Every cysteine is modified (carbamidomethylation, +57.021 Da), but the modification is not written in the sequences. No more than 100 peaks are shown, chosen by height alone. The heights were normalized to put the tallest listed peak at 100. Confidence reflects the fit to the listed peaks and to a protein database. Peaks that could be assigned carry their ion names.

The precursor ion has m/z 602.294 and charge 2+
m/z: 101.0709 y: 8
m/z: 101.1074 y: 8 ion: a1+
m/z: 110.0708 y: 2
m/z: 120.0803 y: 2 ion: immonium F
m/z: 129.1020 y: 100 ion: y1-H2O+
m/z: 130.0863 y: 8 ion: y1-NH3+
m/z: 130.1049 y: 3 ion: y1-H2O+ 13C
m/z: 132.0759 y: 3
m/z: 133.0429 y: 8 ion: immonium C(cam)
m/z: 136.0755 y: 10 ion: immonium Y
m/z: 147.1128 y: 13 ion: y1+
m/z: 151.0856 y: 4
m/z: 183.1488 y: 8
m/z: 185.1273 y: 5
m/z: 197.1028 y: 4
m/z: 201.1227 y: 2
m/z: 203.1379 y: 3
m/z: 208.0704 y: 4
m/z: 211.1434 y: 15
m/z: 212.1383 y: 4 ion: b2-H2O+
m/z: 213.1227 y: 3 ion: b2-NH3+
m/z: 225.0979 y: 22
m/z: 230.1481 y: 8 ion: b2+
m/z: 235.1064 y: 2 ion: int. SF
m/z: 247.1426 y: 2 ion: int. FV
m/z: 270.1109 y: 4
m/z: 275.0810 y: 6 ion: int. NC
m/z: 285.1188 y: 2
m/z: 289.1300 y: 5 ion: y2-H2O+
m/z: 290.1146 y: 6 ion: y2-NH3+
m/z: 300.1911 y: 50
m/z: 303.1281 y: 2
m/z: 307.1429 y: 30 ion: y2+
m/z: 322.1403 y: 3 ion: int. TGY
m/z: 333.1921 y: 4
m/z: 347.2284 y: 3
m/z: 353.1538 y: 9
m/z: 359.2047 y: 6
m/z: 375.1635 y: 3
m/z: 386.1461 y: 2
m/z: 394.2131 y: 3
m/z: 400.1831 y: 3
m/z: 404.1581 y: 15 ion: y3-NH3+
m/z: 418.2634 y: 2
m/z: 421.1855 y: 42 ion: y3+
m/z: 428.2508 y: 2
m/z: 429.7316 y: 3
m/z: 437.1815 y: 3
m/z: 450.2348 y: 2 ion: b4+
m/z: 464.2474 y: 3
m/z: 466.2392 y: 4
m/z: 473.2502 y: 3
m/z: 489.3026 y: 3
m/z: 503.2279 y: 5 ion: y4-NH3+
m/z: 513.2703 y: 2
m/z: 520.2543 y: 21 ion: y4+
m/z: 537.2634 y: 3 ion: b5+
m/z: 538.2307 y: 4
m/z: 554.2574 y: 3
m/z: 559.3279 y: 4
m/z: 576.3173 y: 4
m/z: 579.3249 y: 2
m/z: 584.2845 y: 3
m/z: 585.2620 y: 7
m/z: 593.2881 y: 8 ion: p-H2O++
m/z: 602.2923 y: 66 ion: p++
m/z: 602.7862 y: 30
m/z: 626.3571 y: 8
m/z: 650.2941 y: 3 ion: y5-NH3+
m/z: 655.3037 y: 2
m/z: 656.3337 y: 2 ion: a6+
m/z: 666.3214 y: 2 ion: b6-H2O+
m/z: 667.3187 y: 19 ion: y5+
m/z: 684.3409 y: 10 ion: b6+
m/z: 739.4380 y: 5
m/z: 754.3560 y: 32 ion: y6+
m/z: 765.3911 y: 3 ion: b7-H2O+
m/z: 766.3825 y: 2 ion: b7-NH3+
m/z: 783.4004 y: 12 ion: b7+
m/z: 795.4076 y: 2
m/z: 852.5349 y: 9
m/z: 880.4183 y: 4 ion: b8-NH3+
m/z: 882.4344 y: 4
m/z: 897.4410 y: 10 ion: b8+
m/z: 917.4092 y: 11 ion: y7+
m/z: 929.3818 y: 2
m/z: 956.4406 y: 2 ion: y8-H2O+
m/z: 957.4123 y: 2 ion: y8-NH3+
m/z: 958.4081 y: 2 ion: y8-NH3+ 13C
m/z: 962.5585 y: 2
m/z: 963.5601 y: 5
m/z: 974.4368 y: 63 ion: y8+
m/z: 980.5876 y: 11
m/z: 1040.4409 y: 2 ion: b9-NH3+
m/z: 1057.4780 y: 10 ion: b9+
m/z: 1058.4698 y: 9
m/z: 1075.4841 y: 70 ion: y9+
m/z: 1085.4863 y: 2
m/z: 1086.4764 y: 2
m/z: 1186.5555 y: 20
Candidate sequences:
1. KTGYSFVNCK | 0.99
PTMs: only the fixed ones | Elemental formula: C53H82N14O16S | Cleavages seen: 9 of 9

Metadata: The study provides deep-scale proteomes of cell lines used in SARS-CoV-2 research (Calu-3, Caco-2, ACE2-transfected A549 and Vero E6) and follows proteome changes in Vero E6 cells on viral infection. It also builds spectral libraries for DIA and PRM assays of SARS-CoV-2 proteins. The digesting enzyme was trypsin. Tandem mass spectra were obtained on Orbitrap Fusion Lumos.